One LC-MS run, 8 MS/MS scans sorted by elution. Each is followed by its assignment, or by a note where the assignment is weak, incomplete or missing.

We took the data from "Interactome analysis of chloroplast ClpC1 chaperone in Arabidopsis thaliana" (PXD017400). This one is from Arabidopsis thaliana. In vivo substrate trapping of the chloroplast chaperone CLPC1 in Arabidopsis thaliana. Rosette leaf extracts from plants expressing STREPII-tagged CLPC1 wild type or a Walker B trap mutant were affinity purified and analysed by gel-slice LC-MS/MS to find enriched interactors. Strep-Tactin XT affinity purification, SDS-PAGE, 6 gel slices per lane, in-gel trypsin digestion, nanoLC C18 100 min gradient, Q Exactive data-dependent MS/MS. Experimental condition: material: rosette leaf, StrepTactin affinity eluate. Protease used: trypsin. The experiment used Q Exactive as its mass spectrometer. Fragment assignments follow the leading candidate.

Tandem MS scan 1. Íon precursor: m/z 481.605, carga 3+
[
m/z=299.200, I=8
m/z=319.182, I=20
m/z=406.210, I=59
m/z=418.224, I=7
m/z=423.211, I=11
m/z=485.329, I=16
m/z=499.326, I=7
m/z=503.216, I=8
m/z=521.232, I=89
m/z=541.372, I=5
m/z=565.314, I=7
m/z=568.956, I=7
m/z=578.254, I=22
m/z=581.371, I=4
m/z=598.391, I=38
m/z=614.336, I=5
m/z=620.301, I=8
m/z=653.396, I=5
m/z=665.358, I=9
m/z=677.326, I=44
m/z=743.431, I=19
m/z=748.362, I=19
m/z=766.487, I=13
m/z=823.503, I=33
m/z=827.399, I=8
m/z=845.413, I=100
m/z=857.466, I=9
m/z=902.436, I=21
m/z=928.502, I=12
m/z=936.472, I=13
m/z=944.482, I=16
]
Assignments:
406.210  y4
521.232  y5 +D
620.301  y6 +V
677.326  y7 +G
748.362  y8 +A
845.413  y9 +P
423.211  y9²⁺
944.482  y10 +V
665.358  y13²⁺ +SLK(cam)
499.326  b4
598.391  b5 +V
766.487  b7 +PA
823.503  b8 +G
503.216  y5-H2O
827.399  y9-H2O
581.371  b5-NH3
Top hit: ISLK(cam)VPAGVDSGSR
Reliability: 55%
Lower-ranked matches: (cam)-ISLKVPAGVDSGSR, probability 20%
These differ only in where the modification sits.
Measured neutral mass: 1441.793 Da

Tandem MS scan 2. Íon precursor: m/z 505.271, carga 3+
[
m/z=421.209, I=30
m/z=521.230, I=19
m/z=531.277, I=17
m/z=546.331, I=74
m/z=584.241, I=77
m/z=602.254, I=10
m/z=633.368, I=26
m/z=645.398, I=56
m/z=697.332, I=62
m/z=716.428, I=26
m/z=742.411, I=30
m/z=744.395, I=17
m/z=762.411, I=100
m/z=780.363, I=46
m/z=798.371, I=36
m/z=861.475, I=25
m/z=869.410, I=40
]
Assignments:
546.331  y5
645.398  y6 +V
716.428  y7 +A
584.241  b5
697.332  b6 +L
798.371  b7 +T
869.410  b8 +A
780.363  b7-H2O
Top hit: NRTD(-h2o)DLTAVAQISK
Reliability: 15%
Lower-ranked matches: NRTDD(-h2o)LTAVAQISK, probability 15%; NRT(-h2o)DDLTAVAQISK, probability 5%
These differ only in where the modification sits.
Measured neutral mass: 1512.791 Da

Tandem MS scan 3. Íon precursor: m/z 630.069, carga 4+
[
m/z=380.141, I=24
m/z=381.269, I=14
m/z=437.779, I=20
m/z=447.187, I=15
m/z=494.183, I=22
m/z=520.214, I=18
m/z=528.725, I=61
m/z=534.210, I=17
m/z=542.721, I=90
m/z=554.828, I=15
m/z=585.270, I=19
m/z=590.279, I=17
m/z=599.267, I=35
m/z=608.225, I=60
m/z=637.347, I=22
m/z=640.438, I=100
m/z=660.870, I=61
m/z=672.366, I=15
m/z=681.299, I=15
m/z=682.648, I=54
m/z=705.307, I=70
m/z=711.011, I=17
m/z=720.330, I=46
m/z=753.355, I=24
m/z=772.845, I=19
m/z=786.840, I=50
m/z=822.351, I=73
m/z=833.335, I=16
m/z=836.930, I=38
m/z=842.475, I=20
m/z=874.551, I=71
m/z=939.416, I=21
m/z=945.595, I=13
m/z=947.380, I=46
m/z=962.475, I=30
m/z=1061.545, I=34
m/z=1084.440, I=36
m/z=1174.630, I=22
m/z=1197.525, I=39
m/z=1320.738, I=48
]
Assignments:
640.438  y6
874.551  y8 +PH
437.779  y8²⁺
945.595  y9 +A
554.828  y10²⁺ +Y
1320.738  y12 +PD
660.870  y12²⁺
637.347  y18³⁺
380.141  b3 +C(pyrocam)VH
494.183  b4 +N
608.225  b5 +N
833.335  b7 +PQ
947.380  b9 +GG
1084.440  b10 +H
542.721  b10²⁺
1197.525  b11 +L
599.267  b11²⁺
705.307  b13²⁺ +PD
786.840  b14²⁺ +Y
822.351  b15²⁺ +A
939.416  b17²⁺ +PH
682.648  b19³⁺ +PA
720.330  b20³⁺ +I
753.355  b21³⁺ +V
534.210  b10-NH3²⁺
447.187  int PDYA
681.299  int PDYAPH
Top hit: C(pyrocam)VHNNPQGGHLPDYAPHPAIVLK
Reliability: 70%
Measured neutral mass: 2516.247 Da

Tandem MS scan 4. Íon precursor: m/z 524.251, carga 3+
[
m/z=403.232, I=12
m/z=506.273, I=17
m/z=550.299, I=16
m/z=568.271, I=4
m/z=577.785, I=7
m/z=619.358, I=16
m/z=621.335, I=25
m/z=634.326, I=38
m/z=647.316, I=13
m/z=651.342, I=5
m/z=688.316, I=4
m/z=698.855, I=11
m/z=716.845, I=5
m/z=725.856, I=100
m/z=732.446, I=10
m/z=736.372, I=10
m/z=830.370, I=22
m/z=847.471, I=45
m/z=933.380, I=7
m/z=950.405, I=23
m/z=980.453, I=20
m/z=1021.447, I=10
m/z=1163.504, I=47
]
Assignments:
403.232  y3 +DLR
550.299  y4 +F
621.335  y5 +A
736.372  y6 +D
577.785  y9²⁺ +RDF
634.326  y10²⁺ +I
698.855  y11²⁺ +E
688.316  b5
950.405  b7 +FD
1021.447  b8 +A
980.453  y8-H2O
933.380  b7-NH3
Top hit: C(pam)EIRDFDAFDLR
Reliability: 90%
Modifications: propionamide on C1; Formula: C68H103N19O22S; Calculated mass: 1569.7246 Da; Measured neutral mass: 1569.731 Da

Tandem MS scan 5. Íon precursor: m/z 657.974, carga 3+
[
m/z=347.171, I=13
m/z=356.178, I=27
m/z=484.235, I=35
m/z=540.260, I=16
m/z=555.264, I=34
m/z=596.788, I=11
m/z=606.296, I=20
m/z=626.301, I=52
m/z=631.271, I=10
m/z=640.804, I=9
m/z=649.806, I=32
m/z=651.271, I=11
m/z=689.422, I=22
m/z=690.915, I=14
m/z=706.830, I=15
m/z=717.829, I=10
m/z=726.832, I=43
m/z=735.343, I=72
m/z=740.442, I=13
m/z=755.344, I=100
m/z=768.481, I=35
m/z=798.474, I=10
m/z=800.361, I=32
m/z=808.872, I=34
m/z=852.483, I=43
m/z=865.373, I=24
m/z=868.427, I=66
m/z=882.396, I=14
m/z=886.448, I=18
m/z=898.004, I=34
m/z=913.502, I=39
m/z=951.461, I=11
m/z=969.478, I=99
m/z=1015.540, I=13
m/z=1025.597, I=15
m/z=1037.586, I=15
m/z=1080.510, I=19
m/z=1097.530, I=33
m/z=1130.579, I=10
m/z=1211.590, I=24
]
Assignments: -
Top hit: unassigned
Measured neutral mass: 1970.900 Da

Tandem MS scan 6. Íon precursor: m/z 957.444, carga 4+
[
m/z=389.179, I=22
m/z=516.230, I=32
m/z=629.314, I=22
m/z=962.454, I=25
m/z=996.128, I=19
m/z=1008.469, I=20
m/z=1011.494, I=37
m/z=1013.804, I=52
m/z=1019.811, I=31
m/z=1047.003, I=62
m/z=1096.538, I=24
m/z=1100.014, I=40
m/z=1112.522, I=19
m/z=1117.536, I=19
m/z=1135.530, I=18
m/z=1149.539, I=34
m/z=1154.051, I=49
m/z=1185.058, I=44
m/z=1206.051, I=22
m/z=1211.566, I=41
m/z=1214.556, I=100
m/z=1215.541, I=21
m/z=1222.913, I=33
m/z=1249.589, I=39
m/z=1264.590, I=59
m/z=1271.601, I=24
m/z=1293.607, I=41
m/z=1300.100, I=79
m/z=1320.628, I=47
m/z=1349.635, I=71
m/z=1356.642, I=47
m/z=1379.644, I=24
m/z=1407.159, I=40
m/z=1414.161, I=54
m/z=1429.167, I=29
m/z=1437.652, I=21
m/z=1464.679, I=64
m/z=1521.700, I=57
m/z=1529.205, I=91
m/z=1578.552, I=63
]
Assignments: -
Top hit: no confident match
Measured neutral mass: 3825.747 Da

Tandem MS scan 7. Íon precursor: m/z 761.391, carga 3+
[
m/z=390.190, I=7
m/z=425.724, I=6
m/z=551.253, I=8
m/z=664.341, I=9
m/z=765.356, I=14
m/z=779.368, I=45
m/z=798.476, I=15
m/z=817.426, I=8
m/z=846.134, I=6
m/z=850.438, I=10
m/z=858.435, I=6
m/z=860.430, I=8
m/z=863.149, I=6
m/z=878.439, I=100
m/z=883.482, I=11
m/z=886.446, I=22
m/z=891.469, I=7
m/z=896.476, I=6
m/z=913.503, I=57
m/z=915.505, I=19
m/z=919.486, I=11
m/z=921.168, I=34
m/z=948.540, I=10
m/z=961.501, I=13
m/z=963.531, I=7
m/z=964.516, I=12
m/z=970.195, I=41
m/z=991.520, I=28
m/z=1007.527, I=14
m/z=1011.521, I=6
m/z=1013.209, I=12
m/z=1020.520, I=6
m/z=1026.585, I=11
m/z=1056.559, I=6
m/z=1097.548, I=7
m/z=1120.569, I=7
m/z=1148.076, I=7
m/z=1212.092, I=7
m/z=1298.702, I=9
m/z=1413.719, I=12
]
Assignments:
779.368  y7
390.190  y7²⁺
878.439  y8 +V
991.520  y9 +I
860.430  y8-H2O
Top hit: RITN(deam)SPVQSSYGIVM(ox)AADSIR
Reliability: 35%
Lower-ranked matches: RITNSPVQ(deam)SSYGIVM(ox)AADSIR, probability 5%
Measured neutral mass: 2281.151 Da

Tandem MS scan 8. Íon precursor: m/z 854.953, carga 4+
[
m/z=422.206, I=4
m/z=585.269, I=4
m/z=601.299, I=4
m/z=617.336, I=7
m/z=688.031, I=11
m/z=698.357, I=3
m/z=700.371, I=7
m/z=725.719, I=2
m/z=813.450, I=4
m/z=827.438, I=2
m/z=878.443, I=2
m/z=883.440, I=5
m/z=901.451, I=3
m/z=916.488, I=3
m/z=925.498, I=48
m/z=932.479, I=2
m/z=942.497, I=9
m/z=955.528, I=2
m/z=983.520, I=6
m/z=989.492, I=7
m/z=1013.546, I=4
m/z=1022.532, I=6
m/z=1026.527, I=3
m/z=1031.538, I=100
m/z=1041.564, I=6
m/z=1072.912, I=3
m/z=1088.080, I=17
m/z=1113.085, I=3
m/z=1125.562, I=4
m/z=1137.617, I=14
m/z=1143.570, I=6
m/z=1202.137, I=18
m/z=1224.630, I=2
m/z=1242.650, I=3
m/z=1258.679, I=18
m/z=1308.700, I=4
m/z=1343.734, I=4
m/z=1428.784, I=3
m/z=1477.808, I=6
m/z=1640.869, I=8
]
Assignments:
422.206  y3 +TC(pam)K
585.269  y4 +Y
698.357  y5 +L
1026.527  y8 +TNI
827.438  y13²⁺
617.336  y15³⁺ +PV
1031.538  y17²⁺ +PD
688.031  y17³⁺
1088.080  y18²⁺ +I
725.719  y18³⁺
1137.617  y19²⁺ +V
1202.137  y20²⁺ +E
1258.679  y21²⁺ +I
1343.734  y23²⁺ +AV
901.451  b10
1143.570  b12 +IE
1242.650  b13 +V
916.488  y15-H2O²⁺
1022.532  y17-H2O²⁺
883.440  b10-H2O
1125.562  b12-H2O
1224.630  b13-H2O
601.299  int PGDLFA
Top hit: GGSPGDLFAVIEVIPDPVLKRDDTNILYTC(pam)K
Reliability: 40%
Measured neutral mass: 3415.783 Da